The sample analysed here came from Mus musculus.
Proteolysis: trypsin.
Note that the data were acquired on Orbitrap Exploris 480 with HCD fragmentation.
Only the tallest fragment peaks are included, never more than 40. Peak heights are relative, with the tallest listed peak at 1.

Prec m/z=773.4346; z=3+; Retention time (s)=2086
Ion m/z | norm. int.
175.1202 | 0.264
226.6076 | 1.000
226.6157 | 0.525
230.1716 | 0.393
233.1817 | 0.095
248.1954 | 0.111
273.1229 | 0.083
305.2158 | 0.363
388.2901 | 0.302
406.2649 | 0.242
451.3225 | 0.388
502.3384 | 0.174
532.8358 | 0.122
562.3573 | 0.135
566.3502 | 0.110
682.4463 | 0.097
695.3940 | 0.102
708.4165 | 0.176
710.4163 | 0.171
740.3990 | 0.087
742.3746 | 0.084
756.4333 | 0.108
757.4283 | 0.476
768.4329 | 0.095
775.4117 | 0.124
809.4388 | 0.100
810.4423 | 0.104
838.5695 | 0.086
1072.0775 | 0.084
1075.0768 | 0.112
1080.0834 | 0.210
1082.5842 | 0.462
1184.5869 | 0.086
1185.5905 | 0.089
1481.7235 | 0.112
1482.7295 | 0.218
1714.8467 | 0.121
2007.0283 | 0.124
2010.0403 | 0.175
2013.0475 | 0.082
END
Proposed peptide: [TMTpro]-TK[TMTpro]PEASGTENEDK[TMTpro] 90%
Formula: C80[13C]21H167N19[15N]6O35 | Monoisotopic mass: 2317.2583 Da | Mass error: +10.2 ppm | Intensity explained: 20% | Cleavages seen: 7 of 12 | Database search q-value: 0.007 | From protein: Guanylate cyclase soluble subunit alpha-2 (Gucy1a2, F8VQK3) | Species: Mus musculus | Observed mass: 2317.282 Da | Stretches of unproven order: P3-E4, A5-E9
Assignments: 451.3225 y1 | 566.3502 y2 | 695.3940 y3 | 809.4388 y4 | 406.2649 b1 | 838.5695 b2 | 532.8358 b4 2+ | 305.2158 whole tag | 810.4423 y4 M+1